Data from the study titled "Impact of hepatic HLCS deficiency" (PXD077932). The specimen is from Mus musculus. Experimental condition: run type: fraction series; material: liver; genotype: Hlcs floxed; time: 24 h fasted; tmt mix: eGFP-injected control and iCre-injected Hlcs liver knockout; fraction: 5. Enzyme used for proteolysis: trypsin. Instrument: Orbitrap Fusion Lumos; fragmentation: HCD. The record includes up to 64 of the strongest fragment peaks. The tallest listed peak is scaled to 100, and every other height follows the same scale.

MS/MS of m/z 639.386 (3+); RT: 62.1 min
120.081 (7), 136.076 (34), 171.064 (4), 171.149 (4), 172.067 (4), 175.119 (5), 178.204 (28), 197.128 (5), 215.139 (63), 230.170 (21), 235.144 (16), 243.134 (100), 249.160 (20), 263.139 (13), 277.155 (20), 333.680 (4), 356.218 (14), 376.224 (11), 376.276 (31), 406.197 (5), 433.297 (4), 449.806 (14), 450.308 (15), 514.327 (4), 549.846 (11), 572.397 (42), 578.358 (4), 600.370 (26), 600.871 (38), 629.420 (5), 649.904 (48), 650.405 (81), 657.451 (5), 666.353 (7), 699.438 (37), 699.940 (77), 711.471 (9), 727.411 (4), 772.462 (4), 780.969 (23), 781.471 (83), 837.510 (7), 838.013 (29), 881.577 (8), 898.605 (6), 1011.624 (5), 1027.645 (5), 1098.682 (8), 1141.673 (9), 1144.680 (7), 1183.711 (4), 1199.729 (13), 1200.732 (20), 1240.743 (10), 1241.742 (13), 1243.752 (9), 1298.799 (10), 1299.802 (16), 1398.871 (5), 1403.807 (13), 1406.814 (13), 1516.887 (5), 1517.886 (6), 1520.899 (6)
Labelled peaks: Y immonium (136.076), int. PV (197.128), a(2) (215.139), whole tag (230.170), int. YV-CO (235.144), b(2) (243.134), int. IY-CO (249.160), int. YV (263.139), int. IY (277.155), b(3) (356.218), int. IYV (376.224), y(1) (376.276), int. EIY (406.197), y(6)++ (449.806), y(6)++ 13C (450.308), y(7)++ (514.327), y(8)++ (549.846), y(3) (572.397), y(9)++ (600.370), y(10)++ (649.904), y(11)++ (699.438), y(4)-NH3 (711.471), y(12)-NH3++ (772.462), y(12)++ (780.969), y(13)++ (837.510), y(6)-NH3 (881.577), y(6) (898.605), y(7) (1027.645), y(8) (1098.682), y(9) (1199.729), y(10) (1298.799), y(10) 13C (1299.802)
Match: LEIYVVTAEGLRPVK(tmt), 0.99
Mods: a TMT 6/10/11-plex tag on K15
Theoretical neutral mass: 1915.1345 Da
Backbone bonds with an ion: 10 of 14
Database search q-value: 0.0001
From protein: DNA damage-binding protein 1 (Ddb1, Q3U1J4)
Protein positions: 39-53
Precursor neutral mass: 1915.136 Da